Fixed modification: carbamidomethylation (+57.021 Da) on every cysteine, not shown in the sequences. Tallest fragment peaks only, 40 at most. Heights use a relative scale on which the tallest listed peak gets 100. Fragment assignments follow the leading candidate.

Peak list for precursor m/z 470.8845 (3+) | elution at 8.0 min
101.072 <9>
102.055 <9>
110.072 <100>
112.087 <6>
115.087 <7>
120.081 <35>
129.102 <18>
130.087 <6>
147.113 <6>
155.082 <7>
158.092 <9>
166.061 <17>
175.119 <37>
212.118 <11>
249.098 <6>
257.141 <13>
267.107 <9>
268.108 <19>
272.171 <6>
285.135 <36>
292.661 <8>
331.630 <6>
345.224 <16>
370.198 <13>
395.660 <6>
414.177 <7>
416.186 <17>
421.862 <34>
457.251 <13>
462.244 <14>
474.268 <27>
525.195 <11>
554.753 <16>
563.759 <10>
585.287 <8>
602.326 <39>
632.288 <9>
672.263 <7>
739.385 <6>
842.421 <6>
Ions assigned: 175.12 -> y1 +R; 345.22 -> y3 +AV; 474.27 -> y4 +E; 602.33 -> y5 +Q; 739.39 -> y6 +H; 370.20 -> y6++; 563.76 -> y9++ +EEE; 632.29 -> y10++ +H; 421.86 -> y10+++; 285.14 -> b2 +FH; 414.18 -> b3 +E; 672.26 -> b5 +EE; 158.09 -> y1-NH3; 292.66 -> y5-H2O++; 554.75 -> y9-H2O++; 257.14 -> a2; 249.10 -> HE-H2O internal; 267.11 -> HE internal; 525.20 -> HEEE internal; 101.07 -> immonium Q; 102.06 -> immonium E; 110.07 -> immonium H; 112.09 -> immonium R-NH3; 120.08 -> immonium F
Peptide matches:
1) FHEEEHQEAVR: secure, 99%
PTMs: none | Precursor mass error: -0.5 ppm | Measured neutral mass: 1409.632 Da

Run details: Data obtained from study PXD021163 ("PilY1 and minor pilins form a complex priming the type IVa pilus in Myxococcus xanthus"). Species sampled: Myxococcus xanthus DK 1622. Enzymatic digestion was performed using trypsin. Tandem mass spectra were obtained on Q Exactive.